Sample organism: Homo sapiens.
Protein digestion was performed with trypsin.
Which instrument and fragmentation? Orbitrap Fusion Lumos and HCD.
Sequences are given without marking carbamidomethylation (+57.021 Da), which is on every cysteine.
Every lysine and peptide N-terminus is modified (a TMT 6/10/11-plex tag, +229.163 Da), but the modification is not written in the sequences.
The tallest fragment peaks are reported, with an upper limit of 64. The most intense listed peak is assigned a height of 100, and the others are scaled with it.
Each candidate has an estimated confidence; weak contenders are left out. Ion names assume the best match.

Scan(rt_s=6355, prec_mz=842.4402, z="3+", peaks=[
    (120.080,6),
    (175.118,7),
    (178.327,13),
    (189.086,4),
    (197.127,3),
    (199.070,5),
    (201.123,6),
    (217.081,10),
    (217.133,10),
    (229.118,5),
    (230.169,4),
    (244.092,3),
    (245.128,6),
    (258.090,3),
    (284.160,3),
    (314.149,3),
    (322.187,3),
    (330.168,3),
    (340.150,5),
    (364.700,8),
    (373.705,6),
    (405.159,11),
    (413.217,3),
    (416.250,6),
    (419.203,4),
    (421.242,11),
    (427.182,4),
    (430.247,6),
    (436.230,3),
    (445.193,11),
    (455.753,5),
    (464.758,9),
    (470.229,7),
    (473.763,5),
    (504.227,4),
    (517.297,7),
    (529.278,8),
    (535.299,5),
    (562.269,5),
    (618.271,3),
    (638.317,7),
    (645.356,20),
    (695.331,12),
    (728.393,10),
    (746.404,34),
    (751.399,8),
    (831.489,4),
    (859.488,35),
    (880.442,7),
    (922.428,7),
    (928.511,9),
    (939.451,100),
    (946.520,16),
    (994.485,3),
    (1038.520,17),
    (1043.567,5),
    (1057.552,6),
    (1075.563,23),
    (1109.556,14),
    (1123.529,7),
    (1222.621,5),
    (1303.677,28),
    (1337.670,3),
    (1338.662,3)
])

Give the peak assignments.
y1 +R at 175.12; y2 +F at 322.19; y3 +N at 436.23; y4 +V at 535.30; y5 +C at 695.33; y7 +PF at 939.45; y7++ at 470.23; y8 +V at 1038.52; y9 +A at 1109.56; y11 +DL at 1337.67; b1 +W at 416.25; b2 +T at 517.30; b3 +Q at 645.36; b4 +T at 746.40; b5 +L at 859.49; b6 +S at 946.52; b7 +E at 1075.56; b9 +LD at 1303.68; y3-NH3 at 419.20; y7-NH3 at 922.43; b4-H2O at 728.39; b6-H2O at 928.51; b7-H2O at 1057.55; a5 at 831.49; internal SE-CO at 189.09; internal VP at 197.13; internal SE-H2O at 199.07; internal LS at 201.12; internal SE at 217.08; internal PF-CO at 217.13; internal LD at 229.12; internal PF at 245.13; internal LSE at 330.17; internal PFC at 405.16; internal SELD at 445.19; internal VPFC at 504.23; internal PFCVN at 618.27; immonium F at 120.08; whole tag at 230.17; y11 isotope at 1338.66

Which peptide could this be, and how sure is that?
WTQTLSELDLAVPFCVNFR
Confidence in the match: 99%
Probable second peptide in the scan: GMYGIENEVFLSLPCILNAR (3+), giving b4 at 638.32; b5 at 751.40; b6 at 880.44; b7 at 994.49; y9 at 1043.57; b8 at 1123.53